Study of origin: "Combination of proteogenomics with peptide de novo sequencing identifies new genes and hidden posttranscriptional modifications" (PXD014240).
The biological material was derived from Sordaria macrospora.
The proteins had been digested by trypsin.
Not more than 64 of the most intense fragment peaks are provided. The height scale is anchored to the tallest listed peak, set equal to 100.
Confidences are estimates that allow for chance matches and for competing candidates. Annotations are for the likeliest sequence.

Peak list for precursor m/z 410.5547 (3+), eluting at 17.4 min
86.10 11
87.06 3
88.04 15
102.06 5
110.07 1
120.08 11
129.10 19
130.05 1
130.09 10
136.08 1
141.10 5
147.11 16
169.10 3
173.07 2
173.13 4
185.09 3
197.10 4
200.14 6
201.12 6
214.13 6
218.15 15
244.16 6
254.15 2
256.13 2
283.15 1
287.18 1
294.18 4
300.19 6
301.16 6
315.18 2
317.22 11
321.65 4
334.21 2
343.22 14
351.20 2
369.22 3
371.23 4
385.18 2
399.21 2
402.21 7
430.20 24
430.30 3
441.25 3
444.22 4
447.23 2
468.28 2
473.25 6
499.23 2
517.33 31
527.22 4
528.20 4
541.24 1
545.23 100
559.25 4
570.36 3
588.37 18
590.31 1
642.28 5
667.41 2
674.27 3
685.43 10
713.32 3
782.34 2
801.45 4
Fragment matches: 86.10 [imm. L/I], 88.04 [imm. D], 102.06 [imm. E], 129.10 [y1-H2O], 130.09 [y1-NH3], 141.10 [int PA-CO], 147.11 [y1], 169.10 [int PA], 197.10 [b2-NH3], 200.14 [y2-H2O], 201.12 [y2-NH3], 214.13 [b2], 218.15 [y2], 256.13 [int PAS], 283.15 [b3-H2O], 300.19 [y3-NH3], 301.16 [b3], 317.22 [y3], 321.65 [b6²⁺], 334.21 [y7-H2O²⁺], 343.22 [y7²⁺], 369.22 [int PASL], 371.23 [int ASLV], 402.21 [a4], 430.20 [b4], 430.30 [y4], 468.28 [int PASLV], 517.33 [y5], 527.22 [b5-H2O], 528.20 [b5-NH3], 545.23 [b5], 570.36 [y6-H2O], 588.37 [y6], 642.28 [b6], 667.41 [y7-H2O], 685.43 [y7], 713.32 [b7], 782.34 [b8-H2O]
Proposed peptide: RGSEDPASLVAK
Est. probability: 99%
Also possible: -
Mods: none
Formula: C51H88N16O19
Theoretical neutral mass: 1228.6412 Da
Matched intensity: 83%
Bond coverage: 10 of 11
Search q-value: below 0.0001
Source protein: Gelsolin (SMACR_02222, A0A8S8ZRN0)
Protein's organism: Sordaria macrospora
Observed mass: 1228.642 Da